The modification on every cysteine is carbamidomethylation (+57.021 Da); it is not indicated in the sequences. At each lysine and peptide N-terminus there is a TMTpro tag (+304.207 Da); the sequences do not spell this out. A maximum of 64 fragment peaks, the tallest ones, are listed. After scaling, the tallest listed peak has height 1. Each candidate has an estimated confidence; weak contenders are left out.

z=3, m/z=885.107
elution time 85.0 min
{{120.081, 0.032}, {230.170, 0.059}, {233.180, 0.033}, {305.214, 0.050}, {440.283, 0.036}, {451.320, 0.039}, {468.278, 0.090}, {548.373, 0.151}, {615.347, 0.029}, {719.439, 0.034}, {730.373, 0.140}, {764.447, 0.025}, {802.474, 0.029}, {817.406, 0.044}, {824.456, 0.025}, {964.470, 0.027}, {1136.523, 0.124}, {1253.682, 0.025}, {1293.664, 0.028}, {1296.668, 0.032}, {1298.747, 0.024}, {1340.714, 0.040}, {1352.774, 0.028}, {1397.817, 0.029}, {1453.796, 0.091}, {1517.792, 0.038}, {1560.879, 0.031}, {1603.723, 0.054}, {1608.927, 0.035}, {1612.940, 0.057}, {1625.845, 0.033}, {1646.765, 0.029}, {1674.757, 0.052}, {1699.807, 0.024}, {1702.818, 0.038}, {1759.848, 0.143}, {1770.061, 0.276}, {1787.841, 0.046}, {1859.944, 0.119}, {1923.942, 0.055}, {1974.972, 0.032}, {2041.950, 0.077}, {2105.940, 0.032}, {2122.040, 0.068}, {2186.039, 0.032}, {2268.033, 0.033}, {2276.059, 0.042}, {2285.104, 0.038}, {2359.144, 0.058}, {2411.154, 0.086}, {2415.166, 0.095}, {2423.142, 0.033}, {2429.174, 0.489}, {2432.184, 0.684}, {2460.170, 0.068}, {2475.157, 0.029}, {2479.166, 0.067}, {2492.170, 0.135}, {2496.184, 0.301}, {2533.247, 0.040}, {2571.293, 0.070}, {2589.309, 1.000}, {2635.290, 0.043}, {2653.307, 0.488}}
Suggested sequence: unidentified
Observed mass: 2652.299 Da

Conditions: Species sampled: Rattus norvegicus. Recorded for this sample: material: hippocampus; time: aged (70 weeks old at start); tmt mix: ethanol gavage and water gavage rats; fraction: 7. Cleaved with trypsin. Mass spectrometer: Q Exactive HF.